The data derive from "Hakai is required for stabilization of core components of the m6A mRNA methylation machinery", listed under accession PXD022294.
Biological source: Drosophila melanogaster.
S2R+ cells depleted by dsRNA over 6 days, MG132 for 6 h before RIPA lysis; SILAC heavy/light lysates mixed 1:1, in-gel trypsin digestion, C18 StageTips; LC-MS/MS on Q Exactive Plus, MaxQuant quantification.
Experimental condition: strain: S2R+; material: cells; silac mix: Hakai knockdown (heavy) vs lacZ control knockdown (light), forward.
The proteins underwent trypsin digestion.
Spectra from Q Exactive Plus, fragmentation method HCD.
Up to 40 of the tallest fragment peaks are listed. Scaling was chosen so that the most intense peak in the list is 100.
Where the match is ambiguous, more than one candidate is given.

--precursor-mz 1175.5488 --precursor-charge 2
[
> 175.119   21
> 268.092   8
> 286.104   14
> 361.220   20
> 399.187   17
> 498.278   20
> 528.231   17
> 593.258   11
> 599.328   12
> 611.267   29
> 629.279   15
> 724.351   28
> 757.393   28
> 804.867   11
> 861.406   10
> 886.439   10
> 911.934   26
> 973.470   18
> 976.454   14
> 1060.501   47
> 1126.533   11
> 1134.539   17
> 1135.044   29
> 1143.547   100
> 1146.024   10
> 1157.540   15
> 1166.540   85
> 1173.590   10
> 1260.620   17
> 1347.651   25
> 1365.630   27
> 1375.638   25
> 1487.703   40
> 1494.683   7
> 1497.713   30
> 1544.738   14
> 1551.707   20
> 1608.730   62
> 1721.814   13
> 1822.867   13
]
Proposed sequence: (+42.01)-ENLETLGGM(+15.99)SSISSEGTTHSVR
How sure: 0.90
Theoretical neutral mass: 2349.0754 Da
Error: +3.2 ppm
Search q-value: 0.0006
Precursor neutral mass: 2349.083 Da
Peaks accounted for:
175.119,y1
361.220,y3
498.278,y4
599.328,y5
757.393,y7
886.439,y8
973.470,y9
1060.501,y10
1173.590,y11
1260.620,y12
1347.651,y13
1494.683,y14
1551.707,y15
1608.730,y16
804.867,y16(2+)
1721.814,y17
861.406,y17(2+)
1822.867,y18
911.934,y18(2+)
976.454,y19(2+)
286.104,b2
399.187,b3
528.231,b4
629.279,b5
1487.703,y15-CH4SO
1544.738,y16-CH4SO
268.092,b2-H2O
611.267,b5-H2O
724.351,b6-H2O
1143.547,p-CH4SO(2+)
1166.540,p-H2O(2+)